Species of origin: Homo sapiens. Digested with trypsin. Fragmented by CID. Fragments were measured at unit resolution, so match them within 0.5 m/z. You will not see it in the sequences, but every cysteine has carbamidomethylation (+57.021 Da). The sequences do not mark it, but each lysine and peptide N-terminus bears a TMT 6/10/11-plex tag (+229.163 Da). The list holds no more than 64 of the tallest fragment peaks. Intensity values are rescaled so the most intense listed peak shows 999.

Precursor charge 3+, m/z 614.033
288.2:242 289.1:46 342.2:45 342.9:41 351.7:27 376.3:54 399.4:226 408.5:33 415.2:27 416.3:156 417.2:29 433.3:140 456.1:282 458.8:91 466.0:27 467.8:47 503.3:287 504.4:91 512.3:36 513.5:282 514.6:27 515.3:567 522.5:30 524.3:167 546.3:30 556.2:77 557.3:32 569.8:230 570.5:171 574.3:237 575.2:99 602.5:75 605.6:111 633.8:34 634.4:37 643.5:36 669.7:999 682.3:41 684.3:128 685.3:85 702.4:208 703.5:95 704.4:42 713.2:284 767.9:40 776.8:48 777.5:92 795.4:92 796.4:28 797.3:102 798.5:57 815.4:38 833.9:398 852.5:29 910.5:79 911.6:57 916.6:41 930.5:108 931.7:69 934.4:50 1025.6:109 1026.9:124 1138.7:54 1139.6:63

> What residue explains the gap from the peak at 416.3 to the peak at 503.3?
The separation is 87.0, consistent with serine (S) at residue mass 87.0.

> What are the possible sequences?
NVLQLLDIQASQLR
P(correct): 0.99
Competing matches: none in contention

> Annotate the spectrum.
y2 = 288.2, y3 = 416.3, y4 = 503.3, y5 = 574.3, y6 = 702.4, y6++ = 351.7, y7 = 815.4, y8 = 930.5, y9++ = 522.5, b6 = 910.5, b7 = 1025.6, b8 = 1138.7, b10++ = 669.7, b11++ = 713.2, b13++ = 833.9, y10-NH3 = 1139.6, b12-H2O++ = 767.9, y7-H2O++ or b5++ = 399.4, b7++ or y9-H2O++ = 513.5, b8++ or y10-H2O++ = 569.8, b4 or y6-H2O = 684.3, y3 isotope = 417.2, y4 isotope = 504.4, y5 isotope = 575.2, y6 isotope = 703.5, b6 isotope = 911.6, y8 isotope = 931.7

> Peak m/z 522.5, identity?
m/z 522.5 is identified as y9++, representing the last 9 residues (LDIQASQLR), charge 2+.

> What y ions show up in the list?
y2, y3, y4, y5, y6, y7, y8 and y9.

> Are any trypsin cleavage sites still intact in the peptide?
Missed sites: 0.

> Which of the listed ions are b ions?
b6, b7, b8, b10, b11 and b13.